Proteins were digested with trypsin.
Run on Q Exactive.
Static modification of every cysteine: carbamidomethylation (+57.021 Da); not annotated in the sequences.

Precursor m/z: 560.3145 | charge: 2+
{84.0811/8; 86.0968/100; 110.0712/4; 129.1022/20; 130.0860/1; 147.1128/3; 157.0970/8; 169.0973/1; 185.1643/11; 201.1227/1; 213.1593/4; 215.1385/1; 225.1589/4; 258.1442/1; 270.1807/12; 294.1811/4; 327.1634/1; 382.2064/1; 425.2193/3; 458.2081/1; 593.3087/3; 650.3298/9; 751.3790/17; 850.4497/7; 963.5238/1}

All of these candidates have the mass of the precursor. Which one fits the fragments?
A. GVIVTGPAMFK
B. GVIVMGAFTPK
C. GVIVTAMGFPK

Answer: A
Ion types: b and y; matched: 10 for A, 6 for B and 7 for C.

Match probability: 99%
What each peak is: 147.1128 -> y1, 294.1811 -> y2, 425.2193 -> y3, 593.3087 -> y5, 650.3298 -> y6, 751.3790 -> y7, 850.4497 -> y8, 963.5238 -> y9, 157.0970 -> b2, 270.1807 -> b3, 130.0860 -> y1-NH3, 129.1022 -> a2, 169.0973 -> int PA, 185.1643 -> int VI-CO, 201.1227 -> int VT, 213.1593 -> int VI, 258.1442 -> int VTG, 327.1634 -> int TGPA, 84.0811 -> Imm-K-NH3, 86.0968 -> Imm-L/I